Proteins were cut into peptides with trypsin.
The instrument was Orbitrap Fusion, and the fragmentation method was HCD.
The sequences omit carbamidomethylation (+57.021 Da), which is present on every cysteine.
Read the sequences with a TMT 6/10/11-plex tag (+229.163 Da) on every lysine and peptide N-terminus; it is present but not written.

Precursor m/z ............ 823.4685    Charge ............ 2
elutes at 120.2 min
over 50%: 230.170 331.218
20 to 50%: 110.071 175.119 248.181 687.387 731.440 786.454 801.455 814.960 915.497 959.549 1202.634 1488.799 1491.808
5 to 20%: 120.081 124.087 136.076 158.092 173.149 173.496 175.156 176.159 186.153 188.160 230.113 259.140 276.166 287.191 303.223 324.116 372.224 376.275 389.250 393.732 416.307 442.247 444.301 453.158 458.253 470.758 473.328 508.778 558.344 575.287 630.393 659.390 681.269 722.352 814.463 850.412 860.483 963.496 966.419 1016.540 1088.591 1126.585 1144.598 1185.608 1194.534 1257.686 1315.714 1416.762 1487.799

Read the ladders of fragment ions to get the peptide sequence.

The precursor is at m/z 823.4685, its charge is 2+, and its neutral mass is 1644.922 Da.

y ladder, starting at 19.018 for water plus a proton, read from the C-terminus:
y1 175.119: +156.101 = R
y2 276.166: +101.047 = T
y3 389.250: +113.084 = L/I
y5 630.393: +241.143 = a mass that would fit L/I + Q
y6 731.440: +101.047 = T
y7 860.483: +129.043 = E
y8 959.549: +99.066 = V
y9 1088.591: +129.042 = E
y10 1202.634: +114.043 = N
y11 1315.714: +113.080 = L/I
The last y ion falls 330.22 short of MH+, which corresponds to T with the terminal +229.16

b ions read from the N-terminal end; the starting point is a proton (1.007):
b1 331.218: +330.211 = T with the terminal +229.16
b2 444.301: +113.083 = L/I
b3 558.344: +114.043 = N
b4 687.387: +129.043 = E
b5 786.454: +99.067 = V
b6 915.497: +129.043 = E
b7 1016.540: +101.043 = T
b8 1144.598: +128.058 = Q
b9 1257.686: +113.088 = L/I
End of the b ladder to MH+ - H2O: 370.23 = a gap, not read here

The peptide comes out as TINEVETQILTR, calculated mass 1644.925 Da. The masses do not tell L from I, so that choice is not read from the ladders.

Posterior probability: 99%
Peak assignments: 158.092: y1-NH3 | 175.119: y1 | 230.113: internal-TQ | 230.170: whole tag | 259.140: y2-NH3 | 276.166: y2 | 303.223: a1 | 331.218: b1 | 372.224: y3-NH3 | 389.250: y3 | 416.307: a2 | 444.301: b2 | 558.344: b3 | 630.393: y5 | 659.390: a4 | 687.387: b4 | 731.440: y6 | 786.454: b5 | 814.463: precursor-H2O^2 | 814.960: precursor-NH3^2 | 860.483: y7 | 915.497: b6 | 959.549: y8 | 1016.540: b7 | 1088.591: y9 | 1126.585: b8-H2O | 1144.598: b8 | 1185.608: y10-NH3 | 1202.634: y10 | 1257.686: b9 | 1315.714: y11